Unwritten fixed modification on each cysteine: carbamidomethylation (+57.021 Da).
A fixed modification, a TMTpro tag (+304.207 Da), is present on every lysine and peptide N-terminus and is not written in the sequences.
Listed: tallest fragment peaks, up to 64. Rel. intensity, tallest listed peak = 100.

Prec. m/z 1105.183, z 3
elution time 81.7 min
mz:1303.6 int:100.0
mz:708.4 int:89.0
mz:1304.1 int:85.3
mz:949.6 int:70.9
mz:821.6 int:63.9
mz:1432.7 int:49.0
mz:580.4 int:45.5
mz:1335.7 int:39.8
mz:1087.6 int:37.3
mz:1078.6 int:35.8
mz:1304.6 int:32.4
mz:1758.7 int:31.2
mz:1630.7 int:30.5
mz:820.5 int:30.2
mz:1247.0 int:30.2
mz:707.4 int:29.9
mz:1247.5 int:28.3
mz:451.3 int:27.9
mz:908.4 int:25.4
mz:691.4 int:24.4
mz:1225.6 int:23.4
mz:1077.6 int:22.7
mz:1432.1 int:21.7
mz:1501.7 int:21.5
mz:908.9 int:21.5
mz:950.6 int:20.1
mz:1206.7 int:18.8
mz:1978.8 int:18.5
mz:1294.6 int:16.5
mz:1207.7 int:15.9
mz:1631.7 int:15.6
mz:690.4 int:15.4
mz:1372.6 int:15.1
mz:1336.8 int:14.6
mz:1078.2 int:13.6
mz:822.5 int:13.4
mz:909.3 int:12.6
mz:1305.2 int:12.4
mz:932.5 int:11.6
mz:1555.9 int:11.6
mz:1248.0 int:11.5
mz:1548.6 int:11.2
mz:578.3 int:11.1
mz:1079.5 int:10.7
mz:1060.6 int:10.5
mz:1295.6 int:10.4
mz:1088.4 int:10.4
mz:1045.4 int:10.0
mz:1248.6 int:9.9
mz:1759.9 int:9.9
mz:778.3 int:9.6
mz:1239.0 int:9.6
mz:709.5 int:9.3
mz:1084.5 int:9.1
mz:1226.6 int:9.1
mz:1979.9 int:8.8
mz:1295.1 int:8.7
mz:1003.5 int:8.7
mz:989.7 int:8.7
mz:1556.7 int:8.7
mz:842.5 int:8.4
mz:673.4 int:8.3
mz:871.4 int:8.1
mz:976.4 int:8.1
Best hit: CLELEEM(+15.99)M(+15.99)EEQGYEEQQIQEK 99%
Modifications: oxidation on M7 and oxidation on M8
Formula: C126[13C]14H223N29[15N]4O52S3
Monoisotopic mass: 3312.5333 Da
Share of listed intensity explained: 70%
Bond coverage: 17 of 20
Protein match: Serine/arginine repetitive matrix protein 2 (SRRM2, Q9UQ35)
Order not shown by the fragments: C1-L2
Peak assignments: 451.3 y1, 578.3 b2, 580.4 y2, 690.4 y3-H2O or b3-NH3, 691.4 y3-NH3, 707.4 b3, 708.4 y3, 709.5 y3+i, 778.3 y10²⁺, 820.5 b4, 821.6 y4, 822.5 y4+i, 842.5 y11²⁺, 908.4 b12²⁺, 932.5 y5-NH3 or b5-NH3, 949.6 y5 or b5, 1045.4 b14-H2O²⁺ or y14²⁺, 1060.6 y6-NH3 or b6-H2O, 1077.6 y6, 1078.6 b6, 1079.5 b6+i, 1206.7 y7, 1207.7 y7+i, 1225.6 b7, 1226.6 b7+i, 1247.0 b17²⁺, 1294.6 b18-H2O²⁺, 1303.6 b18²⁺, 1335.7 y8, 1336.8 y8+i, 1372.6 b8, 1432.1 b20²⁺, 1501.7 b9, 1555.9 y10, 1556.7 y10+i, 1630.7 b10, 1631.7 b10+i, 1758.7 b11, 1759.9 b11+i, 1978.8 b13, 1979.9 b13+i

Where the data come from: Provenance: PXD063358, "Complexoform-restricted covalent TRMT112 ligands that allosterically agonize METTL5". The sample derives from Homo sapiens. Sample conditions: strain: Ramos; material: cells; extract: streptavidin enrichment of probe-labelled proteins (protein-directed ABPP); method: TMT multiplex, MS3, Orbitrap; multiplexed conditions: DMSO or competitors FWG-1A, FWG-1B, FWG-2A, FWG-2B (50 µM, 3 h) followed by alkyne probes FWG-3A, FWG-3B, FWG-4A, FWG-4B (10 µM, 1 h); fraction: 03. Proteins were subjected to digestion with trypsin. The peptide ions were fragmented by CID. Low-resolution MS/MS; allow 0.5 m/z on fragment masses.